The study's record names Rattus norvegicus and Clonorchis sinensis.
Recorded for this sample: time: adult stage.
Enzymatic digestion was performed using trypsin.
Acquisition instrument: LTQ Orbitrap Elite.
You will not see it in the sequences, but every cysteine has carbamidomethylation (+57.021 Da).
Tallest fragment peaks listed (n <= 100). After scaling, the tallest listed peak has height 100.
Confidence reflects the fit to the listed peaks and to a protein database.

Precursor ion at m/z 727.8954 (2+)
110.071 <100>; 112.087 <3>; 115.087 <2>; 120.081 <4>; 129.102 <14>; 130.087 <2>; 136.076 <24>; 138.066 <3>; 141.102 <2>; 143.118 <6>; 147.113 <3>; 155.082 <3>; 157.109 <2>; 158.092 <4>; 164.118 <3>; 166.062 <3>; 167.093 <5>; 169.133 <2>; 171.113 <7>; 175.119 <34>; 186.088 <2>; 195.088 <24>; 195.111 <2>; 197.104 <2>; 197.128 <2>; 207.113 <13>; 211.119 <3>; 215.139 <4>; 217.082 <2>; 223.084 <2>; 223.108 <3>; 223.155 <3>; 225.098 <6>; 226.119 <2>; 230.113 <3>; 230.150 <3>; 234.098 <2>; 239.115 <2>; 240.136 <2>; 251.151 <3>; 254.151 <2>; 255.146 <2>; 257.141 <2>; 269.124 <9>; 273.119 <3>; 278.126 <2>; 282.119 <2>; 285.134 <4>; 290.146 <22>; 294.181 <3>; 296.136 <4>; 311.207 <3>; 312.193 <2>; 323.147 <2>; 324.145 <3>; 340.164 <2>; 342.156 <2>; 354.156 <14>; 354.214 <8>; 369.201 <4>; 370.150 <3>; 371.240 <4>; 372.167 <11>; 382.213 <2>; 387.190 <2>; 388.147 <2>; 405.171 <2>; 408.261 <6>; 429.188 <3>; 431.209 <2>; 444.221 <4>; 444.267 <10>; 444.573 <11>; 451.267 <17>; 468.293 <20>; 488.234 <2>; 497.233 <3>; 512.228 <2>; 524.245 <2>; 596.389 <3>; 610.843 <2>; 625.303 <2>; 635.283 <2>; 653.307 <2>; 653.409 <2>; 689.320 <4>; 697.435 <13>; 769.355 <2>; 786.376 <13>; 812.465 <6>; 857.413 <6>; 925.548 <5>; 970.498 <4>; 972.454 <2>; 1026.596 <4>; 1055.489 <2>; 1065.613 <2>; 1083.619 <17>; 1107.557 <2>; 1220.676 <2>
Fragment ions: y1 +R = 175.119, y3 +PV = 371.240, y4 +P = 468.293, y5 +K = 596.389, y6 +T = 697.435, y7 +D = 812.465, y8 +L = 925.548, y9 +T = 1026.596, y10 +G = 1083.619, y11 +H = 1220.676, y11^2 = 610.843, b3 +SFH = 372.167, b4 +G = 429.188, y1-H2O = 157.109, y1-NH3 = 158.092, y3-NH3 = 354.214, y4-NH3 = 451.267, y10-H2O = 1065.613, b3-H2O = 354.156, b5-H2O = 512.228, a2 = 207.113, internal HG-CO = 167.093, internal PV-CO = 169.133, internal HG = 195.088, internal PP = 195.111, internal PV = 197.128, internal TL = 215.139, internal DT = 217.082, internal TK = 230.150, internal FH-CO = 257.141, internal HGT-H2O = 278.126, internal FH = 285.134, internal PPV = 294.181, internal HGT = 296.136, internal FHG = 342.156, internal GTLD = 387.190, Imm-H = 110.071, Imm-R-NH3 = 112.087, Imm-F = 120.081
Proposed peptide: SFHGTLDTKPPVR
Posterior probability: 0.99
Precursor mass error: +5.8 ppm
Cleavages seen: 10 of 12
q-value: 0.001
Taxon: Clonorchis sinensis
Peptide ends: one end was not made by the enzyme
Residues the ladder does not order: S1-F2, P11-V12